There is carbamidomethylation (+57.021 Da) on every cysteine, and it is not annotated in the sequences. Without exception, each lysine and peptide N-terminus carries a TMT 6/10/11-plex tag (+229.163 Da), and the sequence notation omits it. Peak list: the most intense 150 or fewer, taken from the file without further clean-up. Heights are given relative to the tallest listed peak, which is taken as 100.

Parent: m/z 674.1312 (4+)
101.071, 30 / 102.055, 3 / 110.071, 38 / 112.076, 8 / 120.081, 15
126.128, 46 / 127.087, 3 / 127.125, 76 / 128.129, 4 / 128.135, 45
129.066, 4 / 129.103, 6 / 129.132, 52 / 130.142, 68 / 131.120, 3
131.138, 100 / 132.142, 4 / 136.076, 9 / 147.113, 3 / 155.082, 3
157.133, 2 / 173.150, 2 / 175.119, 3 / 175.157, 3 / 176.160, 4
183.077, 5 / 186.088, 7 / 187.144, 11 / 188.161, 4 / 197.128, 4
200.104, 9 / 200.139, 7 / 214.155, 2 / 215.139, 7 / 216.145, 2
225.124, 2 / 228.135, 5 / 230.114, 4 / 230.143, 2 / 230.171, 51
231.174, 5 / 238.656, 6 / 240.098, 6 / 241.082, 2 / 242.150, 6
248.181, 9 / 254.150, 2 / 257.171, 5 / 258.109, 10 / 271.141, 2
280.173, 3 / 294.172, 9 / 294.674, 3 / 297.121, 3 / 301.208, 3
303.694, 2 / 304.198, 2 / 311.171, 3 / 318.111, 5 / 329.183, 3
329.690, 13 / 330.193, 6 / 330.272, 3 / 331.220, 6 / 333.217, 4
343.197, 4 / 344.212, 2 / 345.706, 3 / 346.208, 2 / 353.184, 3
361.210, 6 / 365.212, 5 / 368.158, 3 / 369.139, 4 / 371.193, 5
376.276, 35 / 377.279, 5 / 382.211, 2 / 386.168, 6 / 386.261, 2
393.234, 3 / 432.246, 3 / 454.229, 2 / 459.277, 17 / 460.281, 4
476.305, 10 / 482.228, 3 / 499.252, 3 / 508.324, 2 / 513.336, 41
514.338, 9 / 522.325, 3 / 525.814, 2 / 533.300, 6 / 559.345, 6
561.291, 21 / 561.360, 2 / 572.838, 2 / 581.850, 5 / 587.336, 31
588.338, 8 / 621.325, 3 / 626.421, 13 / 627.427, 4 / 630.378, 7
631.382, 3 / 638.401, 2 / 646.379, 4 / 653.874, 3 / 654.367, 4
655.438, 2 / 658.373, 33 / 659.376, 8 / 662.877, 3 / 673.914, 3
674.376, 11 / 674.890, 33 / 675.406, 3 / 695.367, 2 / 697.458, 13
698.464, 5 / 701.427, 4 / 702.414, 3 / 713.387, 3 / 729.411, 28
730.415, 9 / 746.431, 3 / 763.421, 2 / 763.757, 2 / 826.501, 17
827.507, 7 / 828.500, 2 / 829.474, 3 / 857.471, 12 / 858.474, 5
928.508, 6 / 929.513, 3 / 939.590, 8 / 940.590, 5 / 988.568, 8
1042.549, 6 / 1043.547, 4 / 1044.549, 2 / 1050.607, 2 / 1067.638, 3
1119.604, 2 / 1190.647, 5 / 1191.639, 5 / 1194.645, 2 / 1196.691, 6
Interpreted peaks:
y(1) +K 376.276
y(2) +H 513.336
y(2)^2 257.171
y(3) +I 626.421
y(4) +A 697.458
y(5) +E 826.501
y(6) +I 939.590
y(7) +Q 1067.638
y(8) +E 1196.691
y(9)^2 +Q 662.877
b(1) +T 331.220
b(2) +Q 459.277
b(3) +Q 587.336
b(4) +A 658.373
b(5) +A 729.411
b(6) +Q 857.471
b(7) +A 928.508
b(8) +N 1042.549
y(7)-NH3^2 525.814
y(9)-H2O^2 653.874
y(9)-NH3^2 654.367
a(3) 559.345
a(4) 630.378
a(6) 829.474
int. AN 186.088
int. IT-CO 187.144
int. IT-H2O 197.128
int. QA 200.104
int. NI-CO 200.139
int. LQ-CO 214.155
int. IT 215.139
int. NI 228.135
int. QE-CO 230.114
int. QE-H2O 240.098
int. LQ 242.150
int. QE 258.109
int. QAA 271.141
int. NIT-H2O 311.171
int. NIT 329.183
int. TLQ 343.197
int. LQE-H2O 353.184
int. QEQ-H2O 368.158
int. LQE 371.193
int. QEQ 386.168
int. LQEQ 499.252
immonium Q 101.071
immonium E 102.055
immonium H 110.071
intact tag 230.171
reporter 126.128
reporter 127.125
reporter 128.129
reporter 128.135
reporter 129.132
reporter 130.142
reporter 131.138
reporter M+1 132.142
int. IT M+1 216.145
intact tag M+1 231.174
y(1) M+1 377.279
b(2) M+1 460.281
y(2) M+1 514.338
b(3) M+1 588.338
y(3) M+1 627.427
a(4) M+1 631.382
b(4) M+1 659.376
y(4) M+1 698.464
b(5) M+1 730.415
y(5) M+1 827.507
b(6) M+1 858.474
b(7) M+1 929.513
y(6) M+1 940.590
b(8) M+1 1043.547
b(8) M+2 1044.549
Candidate sequences:
#1 TQQAAQANITLQEQIEAIHK (almost certain, 99%)
PTMs: only the fixed ones | Monoisotopic mass: 2692.4914 Da | Error: +1.6 ppm | Bonds covered: 17 of 19 | Measured neutral mass: 2692.496 Da | Order not fixed by the main ion series: I9-L11

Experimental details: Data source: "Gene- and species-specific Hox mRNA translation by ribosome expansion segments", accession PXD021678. The sample originates from Mus musculus. The study asks how a stem-loop in the 5' UTR of mouse Hoxa9 mRNA recruits ribosomes through rRNA expansion segment ES9S. RNA-protein complexes were pulled down with 4xS1m-aptamer fusion RNAs (Hoxa9 elements P3 and P4 in C3H/10T1/2 cell lysate; Hoxa9 IRES180 and an unrelated viral IRES in E11.5 embryo lysate) against an aptamer-only control, and quantified by TMT 6plex. Conditions of this sample: strain: C3H/10T1/2; material: cell lysate; extract: 4xS1m aptamer RNA pulldown, RNase A eluate. Proteolysis: trypsin. Instrument: LTQ Orbitrap Elite (fragmentation by HCD).